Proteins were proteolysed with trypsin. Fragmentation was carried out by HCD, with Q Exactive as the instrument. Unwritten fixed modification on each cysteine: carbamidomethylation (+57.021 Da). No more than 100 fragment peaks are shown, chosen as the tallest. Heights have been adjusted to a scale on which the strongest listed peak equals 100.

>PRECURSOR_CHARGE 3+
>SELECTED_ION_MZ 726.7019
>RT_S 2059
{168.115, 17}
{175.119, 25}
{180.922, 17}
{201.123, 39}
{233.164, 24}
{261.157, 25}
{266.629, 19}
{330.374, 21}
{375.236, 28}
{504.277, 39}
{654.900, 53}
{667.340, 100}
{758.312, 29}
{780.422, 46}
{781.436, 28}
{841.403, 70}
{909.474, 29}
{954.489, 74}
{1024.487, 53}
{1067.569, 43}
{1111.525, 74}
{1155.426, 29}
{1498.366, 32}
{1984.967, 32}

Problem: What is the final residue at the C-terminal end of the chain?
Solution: Arginine, i.e. R.

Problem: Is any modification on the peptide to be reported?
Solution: No modifications to list.

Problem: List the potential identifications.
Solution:
- IPFSHGMALISDELYESIR	98%

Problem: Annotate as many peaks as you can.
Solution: 175.119 -> y(1); 201.123 -> int(IS); 375.236 -> y(3); 504.277 -> y(4); 667.340 -> y(5); 780.422 -> y(6); 841.403 -> b(8); 909.474 -> y(7); 954.489 -> b(9); 1024.487 -> y(8); 1067.569 -> b(10); 1111.525 -> y(9)

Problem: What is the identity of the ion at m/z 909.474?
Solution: Peak m/z 909.474 -> y(7): the last 7 residues (ELYESIR), charge 1+.